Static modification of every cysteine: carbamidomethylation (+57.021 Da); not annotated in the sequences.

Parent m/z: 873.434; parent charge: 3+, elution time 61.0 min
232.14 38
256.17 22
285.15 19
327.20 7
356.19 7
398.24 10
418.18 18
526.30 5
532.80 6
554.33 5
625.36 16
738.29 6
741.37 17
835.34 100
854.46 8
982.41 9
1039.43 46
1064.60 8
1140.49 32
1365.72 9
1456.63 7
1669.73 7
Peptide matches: {"AAIAAAGVPVKDVSDLTGFPEMMDGR": "very high, 99%"}
Calculated mass: 2617.2880 Da | Matched intensity: 84% | Bond coverage: 14 of 25 | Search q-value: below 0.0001 | Taxon: Caulobacter vibrioides | Measured neutral mass: 2617.280 Da
Assignments: y(2) 232.14, y(6) 738.29, y(7) 835.34, y(7)^2 418.18, y(8) 982.41, y(9) 1039.43, y(10) 1140.49, y(15) 1669.73, b(3) 256.17, b(4) 327.20, b(5) 398.24, b(7) 526.30, b(8) 625.36, b(12) 1064.60, b(12)^2 532.80, b(15) 1365.72

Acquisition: This one is from Caulobacter vibrioides. Recorded for this sample: strain: NA1000 derivative; material: cells; extract: anti-FLAG co-immunoprecipitation after formaldehyde crosslinking. Enzymatic digestion was performed using trypsin. Spectra were recorded on Q Exactive Plus using HCD fragmentation.